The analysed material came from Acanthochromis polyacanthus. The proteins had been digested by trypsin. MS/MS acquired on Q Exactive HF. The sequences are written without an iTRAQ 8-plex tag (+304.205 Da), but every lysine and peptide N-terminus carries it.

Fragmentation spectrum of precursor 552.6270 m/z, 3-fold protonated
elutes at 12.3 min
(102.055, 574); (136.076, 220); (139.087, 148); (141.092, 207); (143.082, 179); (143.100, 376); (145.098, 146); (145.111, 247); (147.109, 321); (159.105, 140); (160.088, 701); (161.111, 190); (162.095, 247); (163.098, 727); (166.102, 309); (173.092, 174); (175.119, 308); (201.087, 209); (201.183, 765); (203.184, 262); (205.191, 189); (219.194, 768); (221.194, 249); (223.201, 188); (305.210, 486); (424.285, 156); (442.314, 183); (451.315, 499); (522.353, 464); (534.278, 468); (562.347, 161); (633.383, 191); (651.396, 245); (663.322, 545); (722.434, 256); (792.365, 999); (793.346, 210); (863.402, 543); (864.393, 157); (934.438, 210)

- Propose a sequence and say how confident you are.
  GGDEEAAAEKA (0.99)

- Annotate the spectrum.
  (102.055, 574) immonium E; (136.076, 220) ?; (139.087, 148) ?; (141.092, 207) ?; (143.082, 179) ?; (143.100, 376) ?; (145.098, 146) ?; (145.111, 247) ?; (147.109, 321) ?; (159.105, 140) ?; (160.088, 701) ?; (161.111, 190) ?; (162.095, 247) ?; (163.098, 727) ?; (166.102, 309) ?; (173.092, 174) ?; (175.119, 308) ?; (201.087, 209) ?; (201.183, 765) ?; (203.184, 262) ?; (205.191, 189) ?; (219.194, 768) ?; (221.194, 249) ?; (223.201, 188) ?; (305.210, 486) intact tag; (424.285, 156) ?; (442.314, 183) ?; (451.315, 499) ?; (522.353, 464) y2; (534.278, 468) b3; (562.347, 161) ?; (633.383, 191) y3-H2O; (651.396, 245) y3; (663.322, 545) b4; (722.434, 256) y4; (792.365, 999) b5; (793.346, 210) ?; (863.402, 543) b6; (864.393, 157) ?; (934.438, 210) b7

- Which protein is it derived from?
  40S ribosomal protein S25 (A0A3Q1EWT2), residues 138 to 148; it is shared, with other genes numbering 1.